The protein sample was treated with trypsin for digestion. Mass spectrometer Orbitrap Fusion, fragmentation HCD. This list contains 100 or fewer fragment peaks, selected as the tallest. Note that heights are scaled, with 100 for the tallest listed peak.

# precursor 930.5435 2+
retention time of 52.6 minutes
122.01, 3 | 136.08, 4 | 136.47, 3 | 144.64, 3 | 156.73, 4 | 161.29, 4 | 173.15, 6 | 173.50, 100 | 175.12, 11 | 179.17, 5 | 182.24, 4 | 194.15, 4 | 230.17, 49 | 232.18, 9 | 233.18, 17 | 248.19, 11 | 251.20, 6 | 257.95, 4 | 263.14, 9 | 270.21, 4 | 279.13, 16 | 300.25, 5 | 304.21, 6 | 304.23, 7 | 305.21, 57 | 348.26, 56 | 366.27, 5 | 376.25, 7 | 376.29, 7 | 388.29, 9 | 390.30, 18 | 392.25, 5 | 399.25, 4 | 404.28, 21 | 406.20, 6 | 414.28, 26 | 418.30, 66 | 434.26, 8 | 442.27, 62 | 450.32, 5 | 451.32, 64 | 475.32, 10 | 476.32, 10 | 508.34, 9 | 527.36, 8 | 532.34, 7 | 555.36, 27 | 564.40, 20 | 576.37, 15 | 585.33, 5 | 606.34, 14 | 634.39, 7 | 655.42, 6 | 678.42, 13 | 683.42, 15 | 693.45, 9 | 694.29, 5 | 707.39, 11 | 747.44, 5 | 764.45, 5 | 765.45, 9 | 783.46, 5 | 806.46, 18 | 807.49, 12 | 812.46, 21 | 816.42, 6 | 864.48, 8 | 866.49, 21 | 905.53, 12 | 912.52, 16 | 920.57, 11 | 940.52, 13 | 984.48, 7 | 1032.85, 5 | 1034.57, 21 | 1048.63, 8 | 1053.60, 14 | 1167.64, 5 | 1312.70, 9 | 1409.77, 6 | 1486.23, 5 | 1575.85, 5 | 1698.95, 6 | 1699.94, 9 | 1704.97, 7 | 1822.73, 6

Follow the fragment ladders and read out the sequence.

The neutral mass of the precursor (m/z 930.5435, 2+) is 1859.072 Da.

From a start of water plus a proton (19.018), the y ions read from the C-terminal end:
y1 451.32: +432.30 = K(+304.21)
y2 564.40: +113.08 = L/I
y3 693.45: +129.05 = E
y4 807.49: +114.04 = N
y5 920.57: +113.08 = L/I
y6 1048.63: +128.06 = Q
Delta (MH+ - last y): 811.45 = a stretch that the mass alone does not identify

b ladder, read from the N-terminal end, beginning with a proton (1.007):
b1 442.27: +441.26 = H with the terminal +304.21
b2 555.36: +113.09 = L/I
b3 683.42: +128.06 = Q
b4 812.46: +129.04 = E
b5 940.52: +128.06 = Q
b6 1053.60: +113.08 = L/I
b7 1167.64: +114.04 = N
b9 1409.77: +242.13 = perhaps E + L/I (order unknown)
Subtract the last b ion from the whole peptide (MH+, less water): 432.30 = K(+304.21)

The matching sequence is [+304.2071]-HLQEQLNELK[+304.2071], which has a calculated mass of 1859.076 Da. Note that the steps do not separate L from I.

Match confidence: 99%
Peak assignments: 451.32 = y1, 564.40 = y2, 693.45 = y3, 807.49 = y4, 920.57 = y5, 1048.63 = y6, 442.27 = b1, 555.36 = b2, 683.42 = b3, 812.46 = b4, 940.52 = b5, 1053.60 = b6, 1167.64 = b7, 1409.77 = b9, 414.28 = a1, 527.36 = a2, 655.42 = a3, 912.52 = a5, 305.21 = tag ion